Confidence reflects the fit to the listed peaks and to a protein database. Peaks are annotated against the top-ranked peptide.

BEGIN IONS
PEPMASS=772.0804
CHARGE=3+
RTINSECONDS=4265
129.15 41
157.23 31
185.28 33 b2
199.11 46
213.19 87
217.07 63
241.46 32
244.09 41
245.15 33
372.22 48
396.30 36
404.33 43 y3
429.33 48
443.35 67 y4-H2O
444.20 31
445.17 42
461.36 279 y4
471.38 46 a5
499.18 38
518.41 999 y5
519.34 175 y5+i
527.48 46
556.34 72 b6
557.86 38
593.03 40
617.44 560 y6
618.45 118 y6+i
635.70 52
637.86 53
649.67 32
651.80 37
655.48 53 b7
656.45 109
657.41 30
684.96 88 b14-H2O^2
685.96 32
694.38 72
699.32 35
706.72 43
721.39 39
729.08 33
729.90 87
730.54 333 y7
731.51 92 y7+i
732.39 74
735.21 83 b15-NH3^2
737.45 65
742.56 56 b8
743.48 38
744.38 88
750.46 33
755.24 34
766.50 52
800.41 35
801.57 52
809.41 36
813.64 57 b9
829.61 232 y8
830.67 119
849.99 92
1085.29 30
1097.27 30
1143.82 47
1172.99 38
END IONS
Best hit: ALKDAGVSASEIDEVVLVGGQTR - 0.99
PTMs: none
Calculated monoisotopic mass: 2313.2176 Da
Error: +0.8 ppm
Share of listed intensity explained: 60%
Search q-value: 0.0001
From protein: Chaperone protein DnaK (dnaK, A9W6R7)
Location: 318-340
Observed mass: 2313.219 Da

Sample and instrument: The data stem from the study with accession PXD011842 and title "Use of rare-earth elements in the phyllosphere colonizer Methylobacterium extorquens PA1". Sample origin: Methylorubrum extorquens PA1. The protein sample was treated with trypsin for digestion. Fragmentation was carried out by HCD, with Orbitrap Fusion as the instrument. Low-resolution MS/MS; allow 0.5 m/z on fragment masses.